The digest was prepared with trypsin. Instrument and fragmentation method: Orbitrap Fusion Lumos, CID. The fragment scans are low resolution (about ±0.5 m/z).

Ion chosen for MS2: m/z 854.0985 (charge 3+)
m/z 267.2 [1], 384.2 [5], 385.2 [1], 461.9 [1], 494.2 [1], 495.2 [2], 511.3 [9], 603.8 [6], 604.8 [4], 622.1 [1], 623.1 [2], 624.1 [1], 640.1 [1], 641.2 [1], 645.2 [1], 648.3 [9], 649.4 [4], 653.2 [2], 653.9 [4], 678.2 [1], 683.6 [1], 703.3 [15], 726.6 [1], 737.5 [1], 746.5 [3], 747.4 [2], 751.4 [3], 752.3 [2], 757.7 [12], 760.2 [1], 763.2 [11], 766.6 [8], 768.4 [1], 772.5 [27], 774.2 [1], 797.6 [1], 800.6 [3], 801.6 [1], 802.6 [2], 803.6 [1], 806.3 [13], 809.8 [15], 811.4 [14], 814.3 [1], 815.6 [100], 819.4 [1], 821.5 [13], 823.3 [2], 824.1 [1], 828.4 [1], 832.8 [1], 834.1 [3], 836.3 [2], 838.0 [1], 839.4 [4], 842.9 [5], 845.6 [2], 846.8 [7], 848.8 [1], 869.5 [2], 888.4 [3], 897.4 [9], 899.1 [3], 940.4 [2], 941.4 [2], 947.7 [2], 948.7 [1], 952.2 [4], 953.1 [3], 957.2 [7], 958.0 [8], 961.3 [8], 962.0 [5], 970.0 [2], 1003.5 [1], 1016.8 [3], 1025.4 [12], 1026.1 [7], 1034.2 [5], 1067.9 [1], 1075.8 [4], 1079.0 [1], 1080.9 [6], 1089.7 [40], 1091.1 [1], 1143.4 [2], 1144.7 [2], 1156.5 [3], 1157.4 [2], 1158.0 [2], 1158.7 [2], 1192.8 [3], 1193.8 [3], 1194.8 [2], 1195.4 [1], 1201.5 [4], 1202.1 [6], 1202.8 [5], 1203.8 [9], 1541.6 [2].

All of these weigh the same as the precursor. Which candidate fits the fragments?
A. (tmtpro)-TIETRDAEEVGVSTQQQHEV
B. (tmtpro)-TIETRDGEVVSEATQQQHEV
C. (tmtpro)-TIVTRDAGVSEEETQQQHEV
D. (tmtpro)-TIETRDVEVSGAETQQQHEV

Answer: B
Ion matches (b and y): 15 for A, 20 for B, 11 for C and 14 for D.

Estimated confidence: 99%
Matched peaks: [(384.2, "y3"), (940.4, "y8"), (1156.5, "y10"), (957.2, "y17 2+"), (648.3, "b3"), (511.3, "b6 2+"), (603.8, "b8 2+"), (703.3, "b10 2+"), (746.5, "b11 2+"), (961.3, "b15 2+"), (1025.4, "b16 2+"), (772.5, "b18 3+"), (751.4, "y6-NH3"), (897.4, "b14 2+ or y16-H2O 2+"), (385.2, "y3 iso1"), (649.4, "b3 iso1"), (1157.4, "y10 iso1")]